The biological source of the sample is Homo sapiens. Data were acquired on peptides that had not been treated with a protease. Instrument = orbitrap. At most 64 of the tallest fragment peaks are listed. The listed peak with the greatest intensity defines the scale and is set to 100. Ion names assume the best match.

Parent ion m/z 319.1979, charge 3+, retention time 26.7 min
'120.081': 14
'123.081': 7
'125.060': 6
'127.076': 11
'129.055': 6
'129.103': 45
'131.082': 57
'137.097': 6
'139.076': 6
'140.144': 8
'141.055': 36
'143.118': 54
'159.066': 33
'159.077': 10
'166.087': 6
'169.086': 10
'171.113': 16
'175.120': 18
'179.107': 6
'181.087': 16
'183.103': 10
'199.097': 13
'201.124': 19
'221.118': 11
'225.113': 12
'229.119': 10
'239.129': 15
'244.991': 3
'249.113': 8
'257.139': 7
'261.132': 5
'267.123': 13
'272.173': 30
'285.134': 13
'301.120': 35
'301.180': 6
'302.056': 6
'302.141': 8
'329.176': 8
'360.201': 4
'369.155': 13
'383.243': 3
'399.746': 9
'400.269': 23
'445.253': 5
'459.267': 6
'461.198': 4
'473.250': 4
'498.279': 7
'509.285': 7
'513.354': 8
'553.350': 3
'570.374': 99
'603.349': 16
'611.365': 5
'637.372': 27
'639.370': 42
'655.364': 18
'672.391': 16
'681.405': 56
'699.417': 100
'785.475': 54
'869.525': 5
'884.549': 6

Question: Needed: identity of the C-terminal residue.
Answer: R = arginine.

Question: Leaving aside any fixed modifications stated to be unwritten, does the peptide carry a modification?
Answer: No, none to report.

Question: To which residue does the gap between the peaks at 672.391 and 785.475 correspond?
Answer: The distance between the peaks is 113.084, which fits the residue mass of leucine or isoleucine (L/I), 113.084.

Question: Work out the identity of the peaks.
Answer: 143.118 [a2], 171.113 [b2], 175.120 [y1], 360.201 [y3], 459.267 [y4], 655.364 [y6-NH3], 672.391 [y6], 785.475 [y7], 884.549 [y8]

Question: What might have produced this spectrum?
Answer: AVIGRVANR
Confidence in the match: 99%
Apparently also in the isolation window: SAVEGIKPR, 3+, precursor 319.52. Ions: 159.077 [b2], 272.173 [y2], 400.269 [y3], 513.354 [y4], 570.374 [y5], 699.417 [y6], 869.525 [y8]